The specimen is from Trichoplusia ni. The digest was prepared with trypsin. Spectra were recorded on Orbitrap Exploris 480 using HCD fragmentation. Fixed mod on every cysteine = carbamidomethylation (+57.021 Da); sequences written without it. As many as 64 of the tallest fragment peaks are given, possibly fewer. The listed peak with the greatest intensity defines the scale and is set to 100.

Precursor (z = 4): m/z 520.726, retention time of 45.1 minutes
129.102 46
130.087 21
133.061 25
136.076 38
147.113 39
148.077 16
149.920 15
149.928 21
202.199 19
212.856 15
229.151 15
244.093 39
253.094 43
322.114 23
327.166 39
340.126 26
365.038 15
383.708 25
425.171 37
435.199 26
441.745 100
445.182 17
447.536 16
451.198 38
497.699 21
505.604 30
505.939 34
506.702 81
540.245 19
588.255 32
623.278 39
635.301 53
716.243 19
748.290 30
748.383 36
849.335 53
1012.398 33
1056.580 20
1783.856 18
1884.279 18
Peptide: DHSLSTADQLYTCHGCSK (prob. 0.99)
PTMs: only the fixed ones
Cleavages seen: 9 of 17
Protein match: Zinc finger protein Xfin-like isoform X1 (LOC113508926, A0A7E5X3V1)
Protein's organism: Trichoplusia ni
Precursor neutral mass: 2078.875 Da
Order taken from the database: D1-H2, L4-S5, T6-L10, G15-S17
Fragment annotation: [(147.113, "y1 +K"), (451.198, "y4 +GCS"), (588.255, "y5 +H"), (748.290, "y6 +C"), (849.335, "y7 +T"), (425.171, "y7++"), (1012.398, "y8 +Y"), (506.702, "y8++"), (253.094, "b2 +DH"), (340.126, "b3 +S"), (540.245, "b5 +LS"), (129.102, "y1-H2O"), (130.087, "y1-NH3"), (497.699, "y8-H2O++"), (322.114, "b3-H2O"), (435.199, "b4-H2O"), (623.278, "b6-H2O"), (244.093, "internal-DQ"), (136.076, "immonium Y")]